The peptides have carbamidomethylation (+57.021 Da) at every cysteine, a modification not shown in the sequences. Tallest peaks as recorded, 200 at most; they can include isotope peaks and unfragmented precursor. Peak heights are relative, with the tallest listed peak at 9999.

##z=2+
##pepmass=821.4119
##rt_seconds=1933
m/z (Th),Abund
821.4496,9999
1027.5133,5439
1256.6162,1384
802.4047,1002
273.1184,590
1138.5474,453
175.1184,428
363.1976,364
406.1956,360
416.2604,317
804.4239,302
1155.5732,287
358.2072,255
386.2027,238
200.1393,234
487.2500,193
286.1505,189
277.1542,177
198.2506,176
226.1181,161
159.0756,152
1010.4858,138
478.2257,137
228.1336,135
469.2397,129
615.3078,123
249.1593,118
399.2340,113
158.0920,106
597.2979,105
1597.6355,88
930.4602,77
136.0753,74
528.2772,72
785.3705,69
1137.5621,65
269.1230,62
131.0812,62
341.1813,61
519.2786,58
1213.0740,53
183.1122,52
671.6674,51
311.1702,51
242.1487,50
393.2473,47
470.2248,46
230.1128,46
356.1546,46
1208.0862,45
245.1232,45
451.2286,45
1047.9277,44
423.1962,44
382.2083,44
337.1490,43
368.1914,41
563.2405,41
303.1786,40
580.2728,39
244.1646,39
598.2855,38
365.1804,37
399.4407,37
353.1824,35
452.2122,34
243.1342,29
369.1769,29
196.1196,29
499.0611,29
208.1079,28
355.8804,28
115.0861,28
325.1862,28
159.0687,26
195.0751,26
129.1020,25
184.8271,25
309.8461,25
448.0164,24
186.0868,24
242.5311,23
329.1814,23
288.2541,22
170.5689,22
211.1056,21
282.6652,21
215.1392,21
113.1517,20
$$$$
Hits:
1. SANITQPQPQVDTSR: confident
Mods: none
Elemental formula: C67H112N22O26
Precursor mass error: -1.6 ppm
Matched intensity: 49%
Bonds covered: 10 of 14
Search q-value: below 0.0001
Observed mass: 1640.809 Da
Order taken from the database: S1-A2, P9-V11, T13-S14
Labelled peaks: 131.0812 -> a2, 158.0920 -> y1-NH3, 159.0756 -> b2, 175.1184 -> y1, 186.0868 -> internal AN, 200.1393 -> internal NI-CO, 215.1392 -> internal IT, 226.1181 -> internal QP, 228.1336 -> internal NI, 230.1128 -> internal TQ, 245.1232 -> a3, 273.1184 -> b3, 311.1702 -> internal NIT-H2O, 325.1862 -> internal PQV, 329.1814 -> internal NIT, 358.2072 -> a4, 363.1976 -> y3, 368.1914 -> b4-H2O, 369.1769 -> b4-NH3, 386.2027 -> b4, 451.2286 -> internal QPQP, 469.2397 -> b5-H2O, 470.2248 -> b5-NH3, 478.2257 -> y4, 487.2500 -> b5, 597.2979 -> b6-H2O, 598.2855 -> b6-NH3, 615.3078 -> b6, 785.3705 -> y7-NH3, 802.4047 -> y7, 930.4602 -> y8, 1010.4858 -> y9-NH3, 1027.5133 -> y9, 1137.5621 -> y10-H2O, 1138.5474 -> y10-NH3, 1155.5732 -> y10, 1256.6162 -> y11

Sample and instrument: Species: Schistosoma mansoni. Reanalysis of shotgun proteomics data from dissected esophageal fragments of adult Schistosoma mansoni worms, aimed at characterising esophageal gland proteins (such as MEG proteins) as potential vaccine antigens. The original design compared esophageal fragments with the posterior male body as a reference proteome. The sample: material: esophageal fragment of adult worm; time: adult, 45 days after mouse infection. Proteins were digested with trypsin. Which instrument? Q Exactive HF.